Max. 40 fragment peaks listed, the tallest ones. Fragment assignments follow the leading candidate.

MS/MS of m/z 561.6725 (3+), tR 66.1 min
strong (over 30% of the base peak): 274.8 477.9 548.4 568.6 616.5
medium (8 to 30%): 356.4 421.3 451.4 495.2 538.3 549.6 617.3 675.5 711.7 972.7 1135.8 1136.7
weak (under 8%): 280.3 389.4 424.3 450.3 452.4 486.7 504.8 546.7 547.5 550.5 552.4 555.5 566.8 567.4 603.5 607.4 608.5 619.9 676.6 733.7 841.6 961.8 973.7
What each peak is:
274.8 y(2)^2
356.4 y(3)^2
421.3 b(5)-H2O^2
451.4 y(1)
452.4 y(1) M+1
477.9 b(6)-H2O^2
504.8 y(6)^2
548.4 y(2)
549.6 y(2) M+1
568.6 b(7)^2
675.5 b(3)
676.6 b(3) M+1
711.7 y(3)
841.6 b(5)-H2O
972.7 b(6)
973.7 b(6) M+1
1135.8 b(7)
1136.7 b(7) M+1
Likeliest peptide: (+304.21)-QIEPSLYPK(+304.21), probable, 95%
PTMs: a TMTpro tag on the N-terminus and a TMTpro tag on K9 | Precursor error: +3.4 ppm | Bond coverage: 4 of 8 | Precursor neutral mass: 1681.996 Da | Order not fixed by the main ion series: Q1-E3, P4-L6

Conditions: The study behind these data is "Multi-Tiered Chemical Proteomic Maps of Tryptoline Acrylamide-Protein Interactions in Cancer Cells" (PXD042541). Biological source: Homo sapiens. Sample details: strain: Ramos; material: cells. Digest: trypsin. How were the ions fragmented? By CID. Fragment masses are of low resolution, good to about 0.5 m/z.